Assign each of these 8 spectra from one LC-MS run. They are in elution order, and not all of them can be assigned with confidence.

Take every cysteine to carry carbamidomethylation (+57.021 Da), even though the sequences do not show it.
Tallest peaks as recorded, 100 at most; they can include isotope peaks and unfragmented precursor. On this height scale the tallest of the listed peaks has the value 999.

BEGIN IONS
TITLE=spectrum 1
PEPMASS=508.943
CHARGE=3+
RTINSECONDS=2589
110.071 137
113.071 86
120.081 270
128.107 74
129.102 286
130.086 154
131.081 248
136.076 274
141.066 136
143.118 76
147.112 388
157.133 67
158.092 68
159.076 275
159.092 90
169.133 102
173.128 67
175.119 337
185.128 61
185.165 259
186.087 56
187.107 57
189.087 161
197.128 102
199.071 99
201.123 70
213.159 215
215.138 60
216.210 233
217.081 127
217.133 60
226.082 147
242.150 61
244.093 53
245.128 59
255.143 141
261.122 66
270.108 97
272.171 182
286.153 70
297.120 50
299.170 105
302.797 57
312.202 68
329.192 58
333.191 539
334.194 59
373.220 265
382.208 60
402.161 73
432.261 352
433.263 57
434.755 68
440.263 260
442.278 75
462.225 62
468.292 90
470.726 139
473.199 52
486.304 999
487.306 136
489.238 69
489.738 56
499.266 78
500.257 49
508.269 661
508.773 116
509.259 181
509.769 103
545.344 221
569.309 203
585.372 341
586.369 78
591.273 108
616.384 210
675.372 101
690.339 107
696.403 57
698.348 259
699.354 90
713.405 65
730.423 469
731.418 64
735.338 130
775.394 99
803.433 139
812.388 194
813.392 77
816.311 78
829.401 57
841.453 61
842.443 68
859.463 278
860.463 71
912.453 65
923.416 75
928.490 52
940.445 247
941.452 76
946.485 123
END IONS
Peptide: [Acetyl]-RLQEENQVITPR - 70%
Ions assigned:
y1	175.119
y2	272.171
y3	373.220
y4	486.304
y5	585.372
b2	312.202
b3	440.263
b4	569.309
b5	698.348
b6	812.388
b7	940.445
b7^2	470.726
y1-17	158.092
y2-17	255.143
y4-18	468.292
y6-17	696.403
b7-17	923.416
a7	912.453
y4 M+1	487.306
b5 M+1	699.354
b6 M+1	813.392
b7 M+1	941.452

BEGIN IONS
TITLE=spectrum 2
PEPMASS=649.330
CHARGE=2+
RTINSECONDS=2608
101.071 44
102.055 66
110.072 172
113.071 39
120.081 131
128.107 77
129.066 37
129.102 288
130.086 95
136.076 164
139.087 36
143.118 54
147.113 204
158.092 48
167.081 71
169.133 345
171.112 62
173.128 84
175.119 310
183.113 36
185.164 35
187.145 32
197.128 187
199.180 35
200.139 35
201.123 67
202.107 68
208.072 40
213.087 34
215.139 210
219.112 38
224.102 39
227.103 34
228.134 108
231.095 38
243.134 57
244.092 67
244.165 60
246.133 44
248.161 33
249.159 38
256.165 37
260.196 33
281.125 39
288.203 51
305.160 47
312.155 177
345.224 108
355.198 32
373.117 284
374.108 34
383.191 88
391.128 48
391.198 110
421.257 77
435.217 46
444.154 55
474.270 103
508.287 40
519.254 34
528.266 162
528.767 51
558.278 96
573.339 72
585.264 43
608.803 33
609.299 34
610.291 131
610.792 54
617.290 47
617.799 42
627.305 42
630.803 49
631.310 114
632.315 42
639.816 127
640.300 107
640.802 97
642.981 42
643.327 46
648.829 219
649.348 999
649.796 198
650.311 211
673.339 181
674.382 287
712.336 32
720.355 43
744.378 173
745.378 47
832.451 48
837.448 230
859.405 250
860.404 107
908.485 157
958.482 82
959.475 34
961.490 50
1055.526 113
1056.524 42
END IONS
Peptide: EIPVDAPW[Oxidation]QAR - 60%; else EIPVDAP[Oxidation]WQAR - 10%
Ions assigned under the best match:
y1	175.119
y5	673.339
y6	744.378
y7	859.405
y8	958.482
y9	1055.526
y9^2	528.266
b2	243.134
y1-17	158.092
y4-18	558.278
a1	102.055
a2	215.139
PVD internal	312.155
PVDA internal	383.191
immonium Q	101.071
y9^2 M+1	528.767
y6 M+1	745.378
y7 M+1	860.404
y9 M+1	1056.524

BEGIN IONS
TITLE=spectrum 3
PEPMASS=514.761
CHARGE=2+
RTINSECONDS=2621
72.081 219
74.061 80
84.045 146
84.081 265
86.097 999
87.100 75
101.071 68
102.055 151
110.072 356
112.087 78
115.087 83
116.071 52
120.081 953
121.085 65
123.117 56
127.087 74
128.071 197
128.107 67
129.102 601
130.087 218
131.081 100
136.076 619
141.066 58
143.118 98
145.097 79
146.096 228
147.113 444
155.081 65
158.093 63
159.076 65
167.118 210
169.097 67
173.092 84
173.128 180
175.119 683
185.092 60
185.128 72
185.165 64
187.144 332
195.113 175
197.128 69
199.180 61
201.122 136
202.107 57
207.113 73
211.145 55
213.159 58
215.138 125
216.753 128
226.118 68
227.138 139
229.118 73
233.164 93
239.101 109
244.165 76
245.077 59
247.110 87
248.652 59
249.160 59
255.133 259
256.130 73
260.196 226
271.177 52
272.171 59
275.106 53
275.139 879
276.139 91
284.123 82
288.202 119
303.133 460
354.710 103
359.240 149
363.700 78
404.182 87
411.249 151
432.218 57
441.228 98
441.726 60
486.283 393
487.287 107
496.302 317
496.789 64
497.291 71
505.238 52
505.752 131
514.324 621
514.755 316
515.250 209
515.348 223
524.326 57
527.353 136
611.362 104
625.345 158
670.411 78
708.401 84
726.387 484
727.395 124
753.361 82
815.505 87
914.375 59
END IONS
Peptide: [Delta:H(2)C(2)]-FETEHALR - 70%
Ions assigned:
y1	175.119
y2	288.202
y3	359.240
y4	496.302
y4^2	248.652
y5	625.345
y6	726.387
y6^2	363.700
b2	303.133
b3	404.182
y1-17	158.093
y2-17	271.177
a1	146.096
a2	275.139
p-18^2	505.752
immonium T	74.061
immonium E-18	84.045
immonium L/I	86.097
immonium E	102.055
immonium H	110.072
immonium R-17	112.087
immonium F	120.081
immonium L/I M+1	87.100
immonium F M+1	121.085
y6 M+1	727.395

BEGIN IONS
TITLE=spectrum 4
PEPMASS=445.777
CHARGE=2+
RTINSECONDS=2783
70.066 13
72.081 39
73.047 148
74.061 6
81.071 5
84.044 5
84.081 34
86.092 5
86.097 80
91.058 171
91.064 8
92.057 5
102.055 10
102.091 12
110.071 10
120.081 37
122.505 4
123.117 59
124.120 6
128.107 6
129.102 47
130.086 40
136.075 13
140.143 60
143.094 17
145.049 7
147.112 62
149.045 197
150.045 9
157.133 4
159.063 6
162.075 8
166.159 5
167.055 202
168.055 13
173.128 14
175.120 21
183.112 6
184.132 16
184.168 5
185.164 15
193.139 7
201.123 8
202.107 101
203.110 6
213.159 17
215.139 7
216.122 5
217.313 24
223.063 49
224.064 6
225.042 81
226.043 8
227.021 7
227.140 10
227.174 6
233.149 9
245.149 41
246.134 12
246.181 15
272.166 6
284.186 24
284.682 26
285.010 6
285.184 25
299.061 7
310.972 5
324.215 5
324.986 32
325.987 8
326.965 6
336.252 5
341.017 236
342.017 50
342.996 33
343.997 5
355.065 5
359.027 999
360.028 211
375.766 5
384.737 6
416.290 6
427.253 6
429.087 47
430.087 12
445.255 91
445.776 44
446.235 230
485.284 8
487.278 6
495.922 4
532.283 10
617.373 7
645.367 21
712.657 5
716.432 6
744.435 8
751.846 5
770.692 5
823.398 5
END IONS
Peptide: unknown

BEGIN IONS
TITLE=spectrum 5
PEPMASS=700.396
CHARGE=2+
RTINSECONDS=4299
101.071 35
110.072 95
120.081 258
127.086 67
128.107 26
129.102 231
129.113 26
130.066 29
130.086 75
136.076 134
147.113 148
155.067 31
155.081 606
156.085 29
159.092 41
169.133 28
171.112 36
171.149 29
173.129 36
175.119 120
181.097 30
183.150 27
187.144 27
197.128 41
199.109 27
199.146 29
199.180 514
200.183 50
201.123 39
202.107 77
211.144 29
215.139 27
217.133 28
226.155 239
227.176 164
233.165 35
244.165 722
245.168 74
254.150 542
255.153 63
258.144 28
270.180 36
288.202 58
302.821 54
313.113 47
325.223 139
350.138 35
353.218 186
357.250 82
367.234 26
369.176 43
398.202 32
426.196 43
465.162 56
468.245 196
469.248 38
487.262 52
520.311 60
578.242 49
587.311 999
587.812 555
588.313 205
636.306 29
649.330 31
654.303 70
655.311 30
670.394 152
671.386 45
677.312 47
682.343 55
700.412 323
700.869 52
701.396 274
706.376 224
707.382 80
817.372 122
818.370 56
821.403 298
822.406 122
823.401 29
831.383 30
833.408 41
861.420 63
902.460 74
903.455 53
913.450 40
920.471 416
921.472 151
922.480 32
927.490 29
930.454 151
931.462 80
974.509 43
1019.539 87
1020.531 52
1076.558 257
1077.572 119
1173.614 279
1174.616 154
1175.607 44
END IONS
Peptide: unknown

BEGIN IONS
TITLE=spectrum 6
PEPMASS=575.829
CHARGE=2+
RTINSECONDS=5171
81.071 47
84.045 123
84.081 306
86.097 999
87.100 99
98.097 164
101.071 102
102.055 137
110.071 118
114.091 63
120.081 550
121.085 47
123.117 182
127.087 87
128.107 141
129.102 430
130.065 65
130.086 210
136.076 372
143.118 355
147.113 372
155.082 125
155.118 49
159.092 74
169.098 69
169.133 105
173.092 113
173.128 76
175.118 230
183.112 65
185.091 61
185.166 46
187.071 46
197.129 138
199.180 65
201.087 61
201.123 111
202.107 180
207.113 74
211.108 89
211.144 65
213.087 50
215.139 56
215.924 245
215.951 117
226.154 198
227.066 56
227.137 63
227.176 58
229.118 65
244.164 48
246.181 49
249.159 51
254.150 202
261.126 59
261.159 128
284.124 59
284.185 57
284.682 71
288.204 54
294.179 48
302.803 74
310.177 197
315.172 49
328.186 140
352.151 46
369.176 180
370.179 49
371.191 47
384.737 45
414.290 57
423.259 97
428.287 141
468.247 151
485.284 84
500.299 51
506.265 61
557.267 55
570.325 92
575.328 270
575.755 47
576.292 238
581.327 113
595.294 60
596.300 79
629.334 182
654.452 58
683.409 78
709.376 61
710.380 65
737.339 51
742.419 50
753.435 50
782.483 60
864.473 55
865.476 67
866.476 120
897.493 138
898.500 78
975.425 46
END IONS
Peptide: [Delta:H(2)C(2)]-VQDVLFLYK - 90%
Matched intensity: 47%; Backbone bonds with an ion: 7 of 8; Order not shown by the fragments: V1-Q2
Ions assigned:
y1	147.113
y2	310.177
y3	423.259
y4	570.325
y5	683.409
y6	782.483
y7	897.493
b2	254.150
b3	369.176
b4	468.247
b5	581.327
y1-18	129.102
y1-17	130.086
b3-17	352.151
b6-18	710.380
a1	98.097
a2	226.154
DVL internal	328.186
immonium Q-17	84.045
immonium K-17	84.081
immonium L/I	86.097
immonium Q	101.071
immonium F	120.081
immonium Y	136.076
immonium L/I M+1	87.100
immonium F M+1	121.085
b3 M+1	370.179
y7 M+1	898.500

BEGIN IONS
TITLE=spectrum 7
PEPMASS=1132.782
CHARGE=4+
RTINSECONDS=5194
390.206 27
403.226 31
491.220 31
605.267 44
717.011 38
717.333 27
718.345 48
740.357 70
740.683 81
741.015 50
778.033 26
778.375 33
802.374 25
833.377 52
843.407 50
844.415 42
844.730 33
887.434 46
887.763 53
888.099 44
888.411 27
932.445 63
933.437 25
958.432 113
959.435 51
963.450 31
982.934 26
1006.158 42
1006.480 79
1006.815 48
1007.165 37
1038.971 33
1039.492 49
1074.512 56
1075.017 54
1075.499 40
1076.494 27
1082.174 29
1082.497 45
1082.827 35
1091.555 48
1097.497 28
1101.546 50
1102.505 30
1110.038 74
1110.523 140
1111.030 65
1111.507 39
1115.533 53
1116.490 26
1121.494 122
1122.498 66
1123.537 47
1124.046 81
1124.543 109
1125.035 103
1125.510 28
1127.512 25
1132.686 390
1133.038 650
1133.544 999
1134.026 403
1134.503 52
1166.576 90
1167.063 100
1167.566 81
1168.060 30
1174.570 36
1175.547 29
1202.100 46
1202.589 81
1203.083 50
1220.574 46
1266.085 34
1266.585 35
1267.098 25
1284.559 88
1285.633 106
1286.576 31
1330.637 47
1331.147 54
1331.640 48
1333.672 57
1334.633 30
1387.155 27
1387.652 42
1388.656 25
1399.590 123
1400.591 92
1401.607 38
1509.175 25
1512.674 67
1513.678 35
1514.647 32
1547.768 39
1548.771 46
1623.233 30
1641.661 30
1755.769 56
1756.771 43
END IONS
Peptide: HEAFESDLAAHQDRVEQIAAIAQELNELDYYDSH[Oxidation]NVNTR - 35%
Ions assigned:
y3	390.206
y7	843.407
y8	958.432
y9	1121.494
y10	1284.559
y11	1399.590
y12	1512.674
y14	1755.769
b18^2	1038.971
b19^2	1074.512
b20^2	1110.038
b20^3	740.357
b21^2	1166.576
b21^3	778.033
b22^2	1202.100
b24^2	1330.637
b24^3	887.434
b25^2	1387.155
b27^3	1006.158
b29^3	1082.174
y7 M+1	844.415
b24^3 M+1	887.763
b24^3 M+2	888.099
y8 M+1	959.435
b19^2 M+1	1075.017
y9 M+1	1122.498
b24^2 M+1	1331.147
b24^2 M+2	1331.640
b25^2 M+1	1387.652
y11 M+1	1400.591
y11 M+2	1401.607
y12 M+1	1513.678
y14 M+1	1756.771

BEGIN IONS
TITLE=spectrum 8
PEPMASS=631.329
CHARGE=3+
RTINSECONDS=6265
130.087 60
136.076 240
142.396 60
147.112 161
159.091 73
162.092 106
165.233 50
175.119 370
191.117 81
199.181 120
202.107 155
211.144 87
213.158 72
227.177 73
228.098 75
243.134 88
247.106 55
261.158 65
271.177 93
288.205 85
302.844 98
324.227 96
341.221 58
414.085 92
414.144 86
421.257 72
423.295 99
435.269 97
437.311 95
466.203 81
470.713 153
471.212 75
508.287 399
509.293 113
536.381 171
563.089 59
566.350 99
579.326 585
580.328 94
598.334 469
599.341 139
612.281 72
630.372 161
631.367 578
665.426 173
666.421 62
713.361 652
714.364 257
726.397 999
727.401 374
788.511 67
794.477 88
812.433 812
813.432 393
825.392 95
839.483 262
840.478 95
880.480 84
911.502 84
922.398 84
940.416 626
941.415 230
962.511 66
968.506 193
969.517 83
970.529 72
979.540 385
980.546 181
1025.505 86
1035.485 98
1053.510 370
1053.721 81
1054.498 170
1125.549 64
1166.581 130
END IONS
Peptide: [Acetyl]-FGVEHNVDIIFASFVR - 70%
Ions assigned:
y1	175.119
y3	421.257
y4	508.287
y5	579.326
y6	726.397
y7	839.483
b2	247.106
b5	612.281
b7	825.392
b8	940.416
b8^2	470.713
b9	1053.510
b10	1166.581
b8-18	922.398
b9-18	1035.485
a1	162.092
a9	1025.505
II-28 internal	199.181
II internal	227.177
IF internal	261.158
HNVD internal	466.203
b8^2 M+1	471.212
y4 M+1	509.293
y5 M+1	580.328
y6 M+1	727.401
b8 M+1	941.415

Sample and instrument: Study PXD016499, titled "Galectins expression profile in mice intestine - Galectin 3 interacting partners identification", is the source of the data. The sample is from Mus musculus. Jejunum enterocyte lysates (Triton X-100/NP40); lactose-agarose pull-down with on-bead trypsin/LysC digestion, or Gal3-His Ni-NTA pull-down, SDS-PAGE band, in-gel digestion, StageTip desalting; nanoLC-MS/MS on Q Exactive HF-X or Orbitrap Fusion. Experimental condition: strain: C57BL/6; material: jejunum enterocytes. The protease here was trypsin. Which fragmentation method? HCD.